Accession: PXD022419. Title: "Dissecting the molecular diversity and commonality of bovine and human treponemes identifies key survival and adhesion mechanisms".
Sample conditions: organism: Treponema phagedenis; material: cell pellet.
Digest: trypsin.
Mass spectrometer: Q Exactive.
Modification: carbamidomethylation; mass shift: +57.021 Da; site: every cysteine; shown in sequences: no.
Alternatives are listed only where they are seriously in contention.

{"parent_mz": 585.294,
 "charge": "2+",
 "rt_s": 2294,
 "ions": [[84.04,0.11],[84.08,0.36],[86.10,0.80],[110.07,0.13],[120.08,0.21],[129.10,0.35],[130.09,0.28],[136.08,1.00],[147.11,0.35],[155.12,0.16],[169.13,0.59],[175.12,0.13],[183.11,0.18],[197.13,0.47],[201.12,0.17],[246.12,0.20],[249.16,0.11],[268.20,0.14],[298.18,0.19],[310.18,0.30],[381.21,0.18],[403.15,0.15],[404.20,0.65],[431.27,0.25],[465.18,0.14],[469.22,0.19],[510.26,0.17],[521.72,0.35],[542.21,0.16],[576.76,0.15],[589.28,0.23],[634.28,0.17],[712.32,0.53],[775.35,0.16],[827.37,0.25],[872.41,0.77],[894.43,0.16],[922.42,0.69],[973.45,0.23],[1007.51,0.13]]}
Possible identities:
- PVTPWGQPCK	0.99
Mods: only the fixed ones
Matched intensity: 41%
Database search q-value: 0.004
Measured neutral mass: 1168.573 Da
Residues whose order the peaks leave open: P1-V2, G6-Q7, P8-C9
What each peak is: 84.04 (Q-NH3 immonium), 84.08 (K-NH3 immonium), 129.10 (y1-H2O), 130.09 (y1-NH3), 147.11 (y1), 169.13 (a2), 197.13 (b2), 298.18 (b3), 404.20 (y3), 469.22 (int. PWGQ), 589.28 (y5), 775.35 (y6), 872.41 (y7), 973.45 (y8)